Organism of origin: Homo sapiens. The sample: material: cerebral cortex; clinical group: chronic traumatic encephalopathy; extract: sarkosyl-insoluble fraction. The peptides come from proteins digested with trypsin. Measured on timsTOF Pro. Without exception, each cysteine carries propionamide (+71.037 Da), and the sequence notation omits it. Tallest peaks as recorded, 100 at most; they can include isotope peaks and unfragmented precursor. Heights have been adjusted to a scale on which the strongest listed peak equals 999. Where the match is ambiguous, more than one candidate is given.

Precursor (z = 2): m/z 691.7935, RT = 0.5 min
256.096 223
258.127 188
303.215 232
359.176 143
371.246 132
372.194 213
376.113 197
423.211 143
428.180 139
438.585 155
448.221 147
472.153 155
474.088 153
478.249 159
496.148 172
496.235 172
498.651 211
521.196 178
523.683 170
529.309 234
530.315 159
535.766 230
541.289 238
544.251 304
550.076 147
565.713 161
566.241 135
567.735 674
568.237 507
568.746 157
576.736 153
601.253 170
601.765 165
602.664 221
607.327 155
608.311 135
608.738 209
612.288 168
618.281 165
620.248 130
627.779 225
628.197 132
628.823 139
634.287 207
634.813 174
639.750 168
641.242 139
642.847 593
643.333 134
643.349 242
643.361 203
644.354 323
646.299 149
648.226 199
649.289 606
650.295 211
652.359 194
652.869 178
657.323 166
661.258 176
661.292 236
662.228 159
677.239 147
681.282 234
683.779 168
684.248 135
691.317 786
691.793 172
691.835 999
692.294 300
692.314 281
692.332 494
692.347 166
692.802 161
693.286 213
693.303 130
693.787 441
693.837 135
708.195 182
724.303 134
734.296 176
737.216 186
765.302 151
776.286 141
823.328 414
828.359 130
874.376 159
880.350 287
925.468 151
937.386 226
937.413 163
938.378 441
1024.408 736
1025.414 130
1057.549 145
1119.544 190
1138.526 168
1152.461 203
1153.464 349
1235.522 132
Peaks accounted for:
649.289: y6
823.328: y7
880.350: y8
937.386: y9
1024.408: y10
1152.461: y11
576.736: y11^2+
359.176: b3
734.296: b7
544.251: y5-H2O
567.735: y11-H2O^2+
691.793: precursor^2+
568.237: y11-H2O^2+ isotope
650.295: y6 isotope
1025.414: y10 isotope
Peptide call: MVQSGGCSANDSR
Probability correct: 99%
Modifications: only the fixed ones | Formula: C51H87N19O22S2 | Monoisotopic mass: 1381.5714 Da | Intensity explained: 22% | Backbone bonds with an ion: 6 of 12 | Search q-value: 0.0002 | Protein's organism: Homo sapiens